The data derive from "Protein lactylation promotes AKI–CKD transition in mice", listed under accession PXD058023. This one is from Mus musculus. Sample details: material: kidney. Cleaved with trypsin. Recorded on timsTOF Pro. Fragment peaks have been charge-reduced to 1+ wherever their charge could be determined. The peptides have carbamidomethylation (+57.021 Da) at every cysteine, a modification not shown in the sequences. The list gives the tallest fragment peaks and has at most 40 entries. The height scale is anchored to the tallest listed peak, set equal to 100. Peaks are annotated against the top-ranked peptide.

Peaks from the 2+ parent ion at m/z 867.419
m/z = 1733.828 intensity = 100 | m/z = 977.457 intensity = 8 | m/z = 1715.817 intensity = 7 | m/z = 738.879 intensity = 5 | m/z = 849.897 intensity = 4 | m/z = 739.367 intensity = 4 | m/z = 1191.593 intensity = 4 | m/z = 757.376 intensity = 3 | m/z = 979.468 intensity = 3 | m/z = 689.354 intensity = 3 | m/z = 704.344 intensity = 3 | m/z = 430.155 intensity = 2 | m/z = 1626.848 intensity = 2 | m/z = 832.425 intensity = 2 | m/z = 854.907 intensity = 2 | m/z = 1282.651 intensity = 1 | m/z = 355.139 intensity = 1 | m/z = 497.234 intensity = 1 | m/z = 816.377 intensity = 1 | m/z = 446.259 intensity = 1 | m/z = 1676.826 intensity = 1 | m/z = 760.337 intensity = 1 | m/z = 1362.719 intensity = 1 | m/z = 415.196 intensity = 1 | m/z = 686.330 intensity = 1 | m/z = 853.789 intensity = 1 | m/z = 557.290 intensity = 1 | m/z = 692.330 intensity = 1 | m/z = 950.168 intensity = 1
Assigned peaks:
m/z 446.259: y4
m/z 704.344: y6
m/z 977.457: y8
m/z 1191.593: y9
m/z 430.155: b4
m/z 757.376: b6
m/z 557.290: y5-H2O
m/z 686.330: y6-H2O
m/z 1733.828: parent
Assignment: EENGLK(hib)CIEEAIDK (0.40)
Precursor neutral mass: 1732.823 Da